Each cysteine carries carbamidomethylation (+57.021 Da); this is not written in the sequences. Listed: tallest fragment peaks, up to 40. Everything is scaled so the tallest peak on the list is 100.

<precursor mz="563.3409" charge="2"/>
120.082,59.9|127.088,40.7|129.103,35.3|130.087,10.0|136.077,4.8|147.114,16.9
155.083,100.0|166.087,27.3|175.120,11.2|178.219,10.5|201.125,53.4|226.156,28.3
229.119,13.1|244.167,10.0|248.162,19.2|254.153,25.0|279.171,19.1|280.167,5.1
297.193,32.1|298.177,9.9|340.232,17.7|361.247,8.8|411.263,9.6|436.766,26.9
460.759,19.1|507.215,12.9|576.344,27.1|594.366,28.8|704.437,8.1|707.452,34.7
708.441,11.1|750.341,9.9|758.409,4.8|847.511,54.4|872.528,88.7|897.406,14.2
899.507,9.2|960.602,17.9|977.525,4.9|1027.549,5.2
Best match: GPVPAKPTVLF (confidence 0.99)
Modifications: none | Theoretical neutral mass: 1124.6594 Da | Error: +7.0 ppm | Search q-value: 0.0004 | Precursor neutral mass: 1124.667 Da | Specificity: one end was not made by the enzyme | Order taken from the database: G1-P2, P4-A5, P7-V9
Assignments:
y1 166.09
y2 279.17
y5 576.34
y6 704.44
y8 872.53
y8(2+) 436.77
b2 155.08
b3 254.15
b9 847.51
b10 960.60
a2 127.09
a3 226.16
int TV 201.13
int PTV-18 280.17
int PAK 297.19
int PTV 298.18
int PTVL 411.26
int PAKPTV 594.37
imm(F) 120.08

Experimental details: The sample: run type: standard; material: synthetic tryptic peptide pool. Spectra were recorded on Orbitrap Fusion ETD using HCD fragmentation. Origin: chemical peptide synthesis.